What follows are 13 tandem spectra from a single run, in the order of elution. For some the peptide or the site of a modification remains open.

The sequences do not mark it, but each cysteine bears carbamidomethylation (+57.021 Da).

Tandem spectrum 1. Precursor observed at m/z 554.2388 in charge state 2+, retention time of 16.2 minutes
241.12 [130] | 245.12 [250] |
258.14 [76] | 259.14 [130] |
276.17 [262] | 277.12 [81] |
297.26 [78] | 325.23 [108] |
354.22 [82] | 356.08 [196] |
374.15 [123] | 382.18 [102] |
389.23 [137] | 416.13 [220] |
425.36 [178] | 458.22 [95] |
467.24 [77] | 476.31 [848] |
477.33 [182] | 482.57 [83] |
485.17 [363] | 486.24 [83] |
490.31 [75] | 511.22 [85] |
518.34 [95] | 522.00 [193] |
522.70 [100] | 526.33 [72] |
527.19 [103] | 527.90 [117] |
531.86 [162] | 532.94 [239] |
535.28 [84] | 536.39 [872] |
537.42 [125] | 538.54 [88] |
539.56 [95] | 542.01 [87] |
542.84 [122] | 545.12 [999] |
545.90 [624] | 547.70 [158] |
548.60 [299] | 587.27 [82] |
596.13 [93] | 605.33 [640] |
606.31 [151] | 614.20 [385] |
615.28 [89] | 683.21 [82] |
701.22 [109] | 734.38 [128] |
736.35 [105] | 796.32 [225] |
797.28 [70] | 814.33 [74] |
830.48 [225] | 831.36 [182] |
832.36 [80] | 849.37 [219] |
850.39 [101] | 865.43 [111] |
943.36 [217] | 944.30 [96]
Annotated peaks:
  545.12 parent-H2O++
  476.31 y4
  605.33 y5
  614.20 b5-H2O
  485.17 b4-H2O
  276.17 y2
  849.37 y7
  943.36 b8-H2O
  356.08 b3-H2O
  477.33 y4 isotope
  425.36 y7++
  606.31 y5 isotope
  389.23 y3
  241.12 b2-H2O
  259.14 b2
  734.38 y6
  374.15 b3
  701.22 b6-H2O
  850.39 y7 isotope
  944.30 b8-H2O isotope
  615.28 b5-H2O isotope
  486.24 b4-H2O isotope
  587.27 y5-H2O
  258.14 y2-H2O
  814.33 b7-H2O
Sequence: EEDEESLEK
Est. probability: 99%
Alternatives: none
Molecular formula: C44H70N10O23
Intensity explained: 49%
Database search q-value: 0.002
Residues the ladder does not order: E8-K9

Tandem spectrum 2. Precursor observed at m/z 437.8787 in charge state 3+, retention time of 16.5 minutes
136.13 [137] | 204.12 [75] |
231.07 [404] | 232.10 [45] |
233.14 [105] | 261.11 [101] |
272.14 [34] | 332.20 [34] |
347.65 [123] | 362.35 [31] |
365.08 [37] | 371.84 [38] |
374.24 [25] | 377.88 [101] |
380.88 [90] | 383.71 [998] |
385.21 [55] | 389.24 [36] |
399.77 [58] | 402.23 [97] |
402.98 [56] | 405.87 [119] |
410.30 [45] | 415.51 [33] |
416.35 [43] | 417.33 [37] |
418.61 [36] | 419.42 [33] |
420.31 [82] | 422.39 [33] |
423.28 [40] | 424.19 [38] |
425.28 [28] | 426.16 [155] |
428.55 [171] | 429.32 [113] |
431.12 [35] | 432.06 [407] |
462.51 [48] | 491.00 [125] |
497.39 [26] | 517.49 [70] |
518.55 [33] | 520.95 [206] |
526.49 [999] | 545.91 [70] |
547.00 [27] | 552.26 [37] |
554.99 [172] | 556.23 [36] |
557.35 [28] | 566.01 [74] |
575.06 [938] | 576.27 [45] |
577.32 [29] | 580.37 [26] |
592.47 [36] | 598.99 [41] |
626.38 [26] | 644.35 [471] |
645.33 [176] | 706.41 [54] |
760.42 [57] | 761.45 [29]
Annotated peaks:
  526.49 y10++
  383.71 y11+++
  575.06 y11++
  432.06 parent-H2O+++
  231.07 y4++
  554.99 b10++
  426.16 b8++
  136.13 Imm-Y
  491.00 y9++
  233.14 a2
  261.11 b2
  380.88 y7++
  204.12 y2
  760.42 y7
  552.26 b5
  389.24 b4
  761.45 y7 isotope
Sequence: YPAGYPSDKEGK
Est. probability: 99%
Alternatives: none
Molecular formula: C59H86N14O20
Intensity explained: 61%
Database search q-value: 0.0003
Residues the ladder does not order: P6-D8, K9-E10, G11-K12

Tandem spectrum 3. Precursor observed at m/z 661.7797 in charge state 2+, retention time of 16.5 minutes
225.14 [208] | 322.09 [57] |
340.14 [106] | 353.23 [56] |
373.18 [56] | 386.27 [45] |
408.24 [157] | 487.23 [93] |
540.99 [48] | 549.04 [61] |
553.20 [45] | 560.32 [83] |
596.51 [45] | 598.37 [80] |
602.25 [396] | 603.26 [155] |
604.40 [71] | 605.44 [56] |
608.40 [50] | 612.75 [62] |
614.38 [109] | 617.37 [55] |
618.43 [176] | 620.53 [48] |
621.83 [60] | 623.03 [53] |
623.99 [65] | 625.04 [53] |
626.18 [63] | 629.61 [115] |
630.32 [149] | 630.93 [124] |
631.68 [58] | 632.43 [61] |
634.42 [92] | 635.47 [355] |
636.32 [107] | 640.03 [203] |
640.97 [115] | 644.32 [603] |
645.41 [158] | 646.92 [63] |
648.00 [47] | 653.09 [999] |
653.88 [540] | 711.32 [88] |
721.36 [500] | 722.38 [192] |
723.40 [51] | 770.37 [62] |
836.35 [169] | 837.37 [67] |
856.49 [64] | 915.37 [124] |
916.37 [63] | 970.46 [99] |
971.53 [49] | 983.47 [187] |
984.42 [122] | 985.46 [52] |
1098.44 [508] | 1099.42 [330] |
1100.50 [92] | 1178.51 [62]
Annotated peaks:
  653.09 parent-H2O++
  1098.44 y10
  721.36 y7
  602.25 b5
  1099.42 y10 isotope
  225.14 b2
  722.38 y7 isotope
  983.47 y9
  618.43 y11++
  836.35 y8
  408.24 y4
  603.26 b5 isotope
  915.37 b8
  340.14 b3
  487.23 b4
  837.37 y8 isotope
  916.37 b8 isotope
  322.09 b3-H2O
Sequence: SHDFDPTDSSSK
Est. probability: 99%
Alternatives: none
Molecular formula: C54H79N15O24
Intensity explained: 48%
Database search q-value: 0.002
Residues the ladder does not order: P6-D8, S9-K12

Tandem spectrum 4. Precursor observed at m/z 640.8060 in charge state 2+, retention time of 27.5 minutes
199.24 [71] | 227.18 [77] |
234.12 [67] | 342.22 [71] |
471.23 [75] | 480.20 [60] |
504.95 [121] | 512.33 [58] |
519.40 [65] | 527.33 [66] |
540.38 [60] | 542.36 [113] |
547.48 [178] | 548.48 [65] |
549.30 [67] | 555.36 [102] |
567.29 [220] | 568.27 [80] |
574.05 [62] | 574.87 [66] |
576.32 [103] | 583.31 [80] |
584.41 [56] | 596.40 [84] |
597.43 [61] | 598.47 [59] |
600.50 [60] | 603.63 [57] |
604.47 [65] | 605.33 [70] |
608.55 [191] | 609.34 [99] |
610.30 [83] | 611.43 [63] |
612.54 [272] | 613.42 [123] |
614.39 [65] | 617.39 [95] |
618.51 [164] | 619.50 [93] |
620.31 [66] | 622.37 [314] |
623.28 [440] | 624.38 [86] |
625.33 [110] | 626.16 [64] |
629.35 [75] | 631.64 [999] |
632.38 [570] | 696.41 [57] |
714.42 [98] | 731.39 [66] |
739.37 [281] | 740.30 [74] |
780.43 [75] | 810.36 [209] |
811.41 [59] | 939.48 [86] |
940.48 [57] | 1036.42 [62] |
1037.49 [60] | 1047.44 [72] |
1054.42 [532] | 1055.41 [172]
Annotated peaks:
  631.64 parent-H2O++
  1054.42 y10
  739.37 y7
  567.29 y5
  810.36 y8
  1055.41 y10 isotope
  542.36 b5
  625.33 b6-H2O
  714.42 b7
  939.48 y9
  568.27 y5 isotope
  227.18 b2
  471.23 b4
  740.30 y7 isotope
  1047.44 b10
  342.22 b3
  199.24 a2
  549.30 y5-H2O
  234.12 y2
  1036.42 y10-H2O
  480.20 y4
  811.41 y8 isotope
  696.41 b7-H2O
  940.48 y9 isotope
Sequence: LLDEATASMDSK
Est. probability: 99%
Alternatives: none
Molecular formula: C52H89N13O22S
Intensity explained: 45%
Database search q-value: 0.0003
Residues the ladder does not order: T6-A7, M9-D10, S11-K12

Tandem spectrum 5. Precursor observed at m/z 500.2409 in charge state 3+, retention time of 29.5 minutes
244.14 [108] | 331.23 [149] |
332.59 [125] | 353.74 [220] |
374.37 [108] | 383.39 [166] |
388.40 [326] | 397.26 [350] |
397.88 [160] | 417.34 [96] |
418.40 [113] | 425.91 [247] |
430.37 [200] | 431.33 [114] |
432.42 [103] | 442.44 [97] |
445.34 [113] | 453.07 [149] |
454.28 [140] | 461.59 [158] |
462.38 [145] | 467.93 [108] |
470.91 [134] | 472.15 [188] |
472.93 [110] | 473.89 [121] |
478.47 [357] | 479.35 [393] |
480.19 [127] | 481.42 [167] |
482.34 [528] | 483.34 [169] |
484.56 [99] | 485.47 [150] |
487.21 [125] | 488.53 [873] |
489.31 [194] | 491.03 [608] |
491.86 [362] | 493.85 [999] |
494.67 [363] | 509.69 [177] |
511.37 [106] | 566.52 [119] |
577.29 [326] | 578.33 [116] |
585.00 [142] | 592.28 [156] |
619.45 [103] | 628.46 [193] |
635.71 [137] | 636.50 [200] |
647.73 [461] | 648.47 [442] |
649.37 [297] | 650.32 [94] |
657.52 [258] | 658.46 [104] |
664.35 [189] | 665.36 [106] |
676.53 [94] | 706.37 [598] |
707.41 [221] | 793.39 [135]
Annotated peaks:
  706.37 y7
  478.47 y4
  397.26 b6++
  388.40 b6-H2O++
  577.29 b4
  425.91 b7++
  707.41 y7 isotope
  353.74 y7++
  628.46 b11++
  664.35 b5
  592.28 y5 or y11++
  331.23 y3
  585.00 b10++
  793.39 b6
  578.33 b4 isotope
  418.40 y8++
  244.14 y2
  665.36 b5 isotope
  511.37 b9++
Sequence: CRLFSEGGNFSPK
Est. probability: 99%
Alternatives: none
Molecular formula: C65H99N19O20S
Intensity explained: 29%
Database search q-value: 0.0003
Residues the ladder does not order: C1-F4, G8-N9, P12-K13

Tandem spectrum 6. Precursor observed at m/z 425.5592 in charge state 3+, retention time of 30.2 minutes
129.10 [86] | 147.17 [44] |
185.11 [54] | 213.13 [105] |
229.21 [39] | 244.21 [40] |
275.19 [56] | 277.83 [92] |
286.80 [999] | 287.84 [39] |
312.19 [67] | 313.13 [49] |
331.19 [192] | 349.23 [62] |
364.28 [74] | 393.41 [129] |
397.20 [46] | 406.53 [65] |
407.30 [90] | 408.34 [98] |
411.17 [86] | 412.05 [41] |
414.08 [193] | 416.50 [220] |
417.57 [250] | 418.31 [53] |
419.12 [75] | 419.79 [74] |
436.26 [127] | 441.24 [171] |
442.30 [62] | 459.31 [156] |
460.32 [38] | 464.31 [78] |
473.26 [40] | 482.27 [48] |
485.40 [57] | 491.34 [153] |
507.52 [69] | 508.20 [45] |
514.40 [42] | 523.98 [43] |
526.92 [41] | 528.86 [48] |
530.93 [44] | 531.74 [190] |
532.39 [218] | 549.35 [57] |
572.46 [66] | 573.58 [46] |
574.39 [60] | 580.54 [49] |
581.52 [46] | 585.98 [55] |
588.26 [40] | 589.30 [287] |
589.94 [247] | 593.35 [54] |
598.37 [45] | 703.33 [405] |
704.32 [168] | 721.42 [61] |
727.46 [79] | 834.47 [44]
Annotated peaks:
  286.80 y5++
  703.33 b6
  589.30 y10++
  417.57 y7++
  331.19 y3
  531.74 y9++
  441.24 b4
  704.32 b6 isotope
  459.31 y4
  393.41 y10+++
  213.13 b2
  277.83 y5-H2O++
  129.10 y1-H2O
  312.19 b3
  572.46 y5
  185.11 a2
  482.27 y8++
  147.17 y1
  834.47 y7
  588.26 b5
  244.21 y2
  460.32 y4 isotope
Sequence: PDVEFDIKSPK
Est. probability: 99%
Alternatives: none
Molecular formula: C58H91N13O19
Intensity explained: 53%
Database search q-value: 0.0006
Residues the ladder does not order: none

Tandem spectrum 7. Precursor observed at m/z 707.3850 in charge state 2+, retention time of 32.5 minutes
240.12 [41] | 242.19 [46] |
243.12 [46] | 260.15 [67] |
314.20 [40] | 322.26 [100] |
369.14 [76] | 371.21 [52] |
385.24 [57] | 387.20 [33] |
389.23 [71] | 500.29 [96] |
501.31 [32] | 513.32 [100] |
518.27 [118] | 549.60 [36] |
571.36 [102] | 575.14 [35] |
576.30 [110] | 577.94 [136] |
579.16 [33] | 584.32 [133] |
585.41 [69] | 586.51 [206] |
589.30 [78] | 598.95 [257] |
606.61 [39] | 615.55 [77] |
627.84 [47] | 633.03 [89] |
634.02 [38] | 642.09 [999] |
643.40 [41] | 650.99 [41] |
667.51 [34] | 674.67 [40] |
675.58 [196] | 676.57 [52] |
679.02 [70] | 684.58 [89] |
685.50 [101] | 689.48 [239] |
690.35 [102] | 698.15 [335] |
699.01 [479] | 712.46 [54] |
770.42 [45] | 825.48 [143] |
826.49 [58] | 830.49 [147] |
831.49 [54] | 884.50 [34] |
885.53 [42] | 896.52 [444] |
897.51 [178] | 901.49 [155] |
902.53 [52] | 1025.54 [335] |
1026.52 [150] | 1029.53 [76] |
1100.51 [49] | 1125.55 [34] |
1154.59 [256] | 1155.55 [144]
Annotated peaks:
  642.09 b12++ or y12-H2O++
  896.52 b9
  698.15 parent-H2O++
  1025.54 b10
  1154.59 b11
  897.51 b9 isotope
  901.49 y8
  1026.52 b10 isotope
  830.49 y7
  1155.55 b11 isotope
  825.48 b8
  577.94 b11++
  584.32 b6
  518.27 y4
  571.36 y5-H2O
  513.32 b5
  500.29 y4-H2O
  589.30 y5
  1029.53 y9
  389.23 y3
  585.41 b6 isotope
  260.15 y2
  826.49 b8 isotope
  385.24 b4
  831.49 y7 isotope
  712.46 b7
  902.53 y8 isotope
  371.21 y3-H2O
  1100.51 y10
  242.19 y2-H2O
  650.99 y12++
  314.20 b3
  884.50 y8-NH3
Sequence: IAEAQAKLAEEQL
Est. probability: 99%
Alternatives: none
Molecular formula: C61H104N16O22
Intensity explained: 63%
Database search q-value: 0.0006
Residues the ladder does not order: A2-E3, Q12-L13

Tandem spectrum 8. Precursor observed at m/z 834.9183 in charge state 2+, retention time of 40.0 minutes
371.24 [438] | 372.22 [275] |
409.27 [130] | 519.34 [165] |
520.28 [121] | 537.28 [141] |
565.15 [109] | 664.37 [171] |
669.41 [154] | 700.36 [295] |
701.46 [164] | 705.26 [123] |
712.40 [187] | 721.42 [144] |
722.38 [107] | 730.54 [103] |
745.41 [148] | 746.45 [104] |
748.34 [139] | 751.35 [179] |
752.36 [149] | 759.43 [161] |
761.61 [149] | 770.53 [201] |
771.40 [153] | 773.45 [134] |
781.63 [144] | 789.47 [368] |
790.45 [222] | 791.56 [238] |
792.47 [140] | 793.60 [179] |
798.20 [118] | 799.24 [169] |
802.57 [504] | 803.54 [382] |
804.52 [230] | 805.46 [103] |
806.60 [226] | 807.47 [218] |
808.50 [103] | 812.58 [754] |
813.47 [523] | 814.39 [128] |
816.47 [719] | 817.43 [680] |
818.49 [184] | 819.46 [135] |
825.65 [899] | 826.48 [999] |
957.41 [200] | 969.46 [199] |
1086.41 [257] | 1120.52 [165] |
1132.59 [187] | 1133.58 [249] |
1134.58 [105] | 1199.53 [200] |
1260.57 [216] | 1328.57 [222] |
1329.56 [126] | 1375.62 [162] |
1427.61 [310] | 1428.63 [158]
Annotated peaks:
  825.65 parent-H2O++
  1427.61 y11
  700.36 y5
  1086.41 y8
  1328.57 y10
  1260.57 b10
  957.41 y7
  1199.53 y9
  969.46 b8
  1132.59 b9
  712.40 b6
  701.46 y5 isotope
  1375.62 b11
  1428.63 y11 isotope
  537.28 y4
  409.27 y3
  1329.56 y10 isotope
Sequence: LQVELEQEYQDKF
Est. probability: 90%
Alternatives: none
Molecular formula: C75H113N17O26
Intensity explained: 26%
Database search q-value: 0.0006
Residues the ladder does not order: L1-Q2, Q7-E8, K12-F13

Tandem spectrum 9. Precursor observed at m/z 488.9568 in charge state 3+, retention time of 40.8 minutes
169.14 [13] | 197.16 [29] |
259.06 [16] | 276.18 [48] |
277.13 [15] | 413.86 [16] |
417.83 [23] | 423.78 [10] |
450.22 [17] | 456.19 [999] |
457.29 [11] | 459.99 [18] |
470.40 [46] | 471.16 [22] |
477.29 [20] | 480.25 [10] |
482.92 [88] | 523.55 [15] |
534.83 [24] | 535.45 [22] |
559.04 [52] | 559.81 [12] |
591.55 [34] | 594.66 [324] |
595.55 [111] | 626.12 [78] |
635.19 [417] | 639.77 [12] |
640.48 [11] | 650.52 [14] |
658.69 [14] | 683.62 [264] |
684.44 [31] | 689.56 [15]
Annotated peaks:
  456.19 y12+++
  635.19 y11++
  683.62 y12++
  482.92 parent-H2O+++
  470.40 y8++
  591.55 y10++
  197.16 b2
  534.83 y9++
Sequence: VPSLELGPRDLIR
Est. probability: 99%
Alternatives: none
Molecular formula: C65H113N19O19
Intensity explained: 67%
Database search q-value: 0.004
Residues the ladder does not order: L6-R13

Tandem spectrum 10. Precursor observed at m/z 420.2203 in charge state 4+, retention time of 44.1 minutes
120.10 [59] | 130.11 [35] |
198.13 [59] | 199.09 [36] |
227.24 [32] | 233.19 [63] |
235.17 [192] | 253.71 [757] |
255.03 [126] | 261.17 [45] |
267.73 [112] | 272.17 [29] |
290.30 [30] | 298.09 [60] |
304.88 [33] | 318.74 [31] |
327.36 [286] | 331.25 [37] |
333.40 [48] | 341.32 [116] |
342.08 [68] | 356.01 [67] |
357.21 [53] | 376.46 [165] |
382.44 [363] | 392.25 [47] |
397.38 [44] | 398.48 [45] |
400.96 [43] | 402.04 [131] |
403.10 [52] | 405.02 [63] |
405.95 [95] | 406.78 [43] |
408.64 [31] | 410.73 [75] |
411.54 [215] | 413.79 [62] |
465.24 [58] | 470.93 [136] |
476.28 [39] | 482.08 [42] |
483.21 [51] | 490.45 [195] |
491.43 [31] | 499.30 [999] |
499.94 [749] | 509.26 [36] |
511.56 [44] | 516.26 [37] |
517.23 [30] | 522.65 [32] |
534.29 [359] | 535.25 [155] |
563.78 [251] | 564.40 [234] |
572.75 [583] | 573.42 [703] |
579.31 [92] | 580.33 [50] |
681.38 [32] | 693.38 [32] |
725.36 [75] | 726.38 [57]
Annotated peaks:
  499.30 y8++
  572.75 y9++
  382.44 y9+++
  534.29 b4
  563.78 y9-H2O++
  490.45 y8-H2O++
  235.17 b2
  535.25 b4 isotope
  470.93 y7++
  341.32 b5++
  267.73 b4++
  579.31 y4
  120.10 Imm-F
  681.38 b5
Sequence: PHWLFGTMERYLK
Est. probability: 99%
Alternatives: none
Molecular formula: C80H116N20O18S
Intensity explained: 41%
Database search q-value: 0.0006
Residues the ladder does not order: P1-H2, W3-L4, T7-E9, R10-K13

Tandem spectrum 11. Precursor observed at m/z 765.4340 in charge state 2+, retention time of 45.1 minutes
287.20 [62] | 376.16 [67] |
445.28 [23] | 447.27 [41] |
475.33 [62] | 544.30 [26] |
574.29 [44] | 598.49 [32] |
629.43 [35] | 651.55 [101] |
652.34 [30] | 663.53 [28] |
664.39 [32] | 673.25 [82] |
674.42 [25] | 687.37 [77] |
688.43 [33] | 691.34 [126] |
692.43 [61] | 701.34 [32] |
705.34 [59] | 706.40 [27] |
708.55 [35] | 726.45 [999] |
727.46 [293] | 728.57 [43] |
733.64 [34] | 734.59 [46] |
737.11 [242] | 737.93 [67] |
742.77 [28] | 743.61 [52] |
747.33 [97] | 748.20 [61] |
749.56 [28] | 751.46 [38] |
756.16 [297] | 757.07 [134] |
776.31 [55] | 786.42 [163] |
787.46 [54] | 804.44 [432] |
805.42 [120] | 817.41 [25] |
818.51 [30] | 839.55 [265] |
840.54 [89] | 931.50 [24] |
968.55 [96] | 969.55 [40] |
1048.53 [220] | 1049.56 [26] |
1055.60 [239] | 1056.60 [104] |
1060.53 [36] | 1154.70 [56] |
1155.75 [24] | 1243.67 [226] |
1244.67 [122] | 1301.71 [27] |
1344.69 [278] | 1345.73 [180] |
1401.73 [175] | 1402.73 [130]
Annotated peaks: no assignments
Sequence: unidentified

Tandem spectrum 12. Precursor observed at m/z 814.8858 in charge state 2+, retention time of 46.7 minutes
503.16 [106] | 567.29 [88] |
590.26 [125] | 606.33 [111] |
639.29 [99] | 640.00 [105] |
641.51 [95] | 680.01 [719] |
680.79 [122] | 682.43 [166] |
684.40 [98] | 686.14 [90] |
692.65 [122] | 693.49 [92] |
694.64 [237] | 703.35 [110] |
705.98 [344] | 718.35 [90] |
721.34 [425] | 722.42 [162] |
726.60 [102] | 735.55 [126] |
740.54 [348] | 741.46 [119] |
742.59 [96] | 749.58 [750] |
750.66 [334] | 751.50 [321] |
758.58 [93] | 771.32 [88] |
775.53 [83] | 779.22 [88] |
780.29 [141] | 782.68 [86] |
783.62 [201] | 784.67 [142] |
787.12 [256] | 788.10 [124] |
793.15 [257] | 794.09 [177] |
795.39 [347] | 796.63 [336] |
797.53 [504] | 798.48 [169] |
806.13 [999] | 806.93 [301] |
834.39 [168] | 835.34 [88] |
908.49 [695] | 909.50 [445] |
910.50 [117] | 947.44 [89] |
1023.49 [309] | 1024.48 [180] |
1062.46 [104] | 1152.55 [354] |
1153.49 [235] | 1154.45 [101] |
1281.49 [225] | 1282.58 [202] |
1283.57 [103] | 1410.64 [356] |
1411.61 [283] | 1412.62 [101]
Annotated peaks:
  806.13 parent-H2O++
  749.58 b12++
  908.49 b7
  909.50 b7 isotope
  721.34 y6
  1410.64 b11
  1152.55 b9
  795.39 b6
  705.98 b11++
  1023.49 b8
  1411.61 b11 isotope
  1153.49 b9 isotope
  1281.49 b10
  1282.58 b10 isotope
  1024.48 b8 isotope
  834.39 y7
  682.43 b5
  722.42 y6 isotope
  606.33 y5
  1062.46 y9
  947.44 y8
  835.34 y7 isotope
  567.29 b4
Sequence: KYFQDLLDEEESL
Est. probability: 99%
Alternatives: none
Molecular formula: C73H109N15O27
Intensity explained: 50%
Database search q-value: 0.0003
Residues the ladder does not order: K1-Q4

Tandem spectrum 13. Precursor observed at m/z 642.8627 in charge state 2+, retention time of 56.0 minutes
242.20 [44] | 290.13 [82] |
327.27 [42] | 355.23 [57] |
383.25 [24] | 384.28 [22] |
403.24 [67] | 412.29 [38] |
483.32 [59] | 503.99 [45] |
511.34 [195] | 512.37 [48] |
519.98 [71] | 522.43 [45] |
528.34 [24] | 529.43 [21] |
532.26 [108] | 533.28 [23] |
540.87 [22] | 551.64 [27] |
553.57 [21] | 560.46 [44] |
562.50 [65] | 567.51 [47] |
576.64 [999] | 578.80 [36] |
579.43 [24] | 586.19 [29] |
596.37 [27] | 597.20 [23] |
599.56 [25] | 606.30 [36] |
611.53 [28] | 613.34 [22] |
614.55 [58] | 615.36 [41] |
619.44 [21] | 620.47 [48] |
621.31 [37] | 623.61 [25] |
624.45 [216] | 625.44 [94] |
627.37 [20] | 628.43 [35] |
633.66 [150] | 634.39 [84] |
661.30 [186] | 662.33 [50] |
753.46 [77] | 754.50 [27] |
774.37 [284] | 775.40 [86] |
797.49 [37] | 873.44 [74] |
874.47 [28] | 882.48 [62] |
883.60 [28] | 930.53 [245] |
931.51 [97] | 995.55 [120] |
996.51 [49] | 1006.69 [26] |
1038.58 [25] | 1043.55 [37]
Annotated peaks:
  576.64 b11++
  774.37 y6
  930.53 y8
  624.45 b7
  511.34 b6
  661.30 y5
  633.66 parent-H2O++
  995.55 b10
  532.26 y4
  931.51 y8 isotope
  625.44 b7 isotope
  775.40 y6 isotope
  290.13 y2
  753.46 b8
  873.44 y7
  403.24 y3
  882.48 b9
  483.32 a6
  355.23 b4
  662.33 y5 isotope
  996.51 b10 isotope
  512.37 b6 isotope
  242.20 b3
  327.27 a4
  412.29 b5
  1043.55 y9
  606.30 b7-H2O
  874.47 y7 isotope
  883.60 b9 isotope
  596.37 a7
  754.50 b8 isotope
  533.28 y4 isotope
Sequence: AGLLGVLEELRD
Est. probability: 99%
Alternatives: none
Molecular formula: C56H97N15O19
Intensity explained: 77%
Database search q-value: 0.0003
Residues the ladder does not order: A1-L3

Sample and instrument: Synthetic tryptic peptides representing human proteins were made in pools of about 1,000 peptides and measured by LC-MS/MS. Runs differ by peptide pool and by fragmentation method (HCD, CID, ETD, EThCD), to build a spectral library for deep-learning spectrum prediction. Sample conditions: run type: standard; material: synthetic tryptic peptide pool. Recorded with CID fragmentation (instrument: Orbitrap Fusion ETD). Fragment tolerance: 0.5 m/z. Material: synthetic peptides.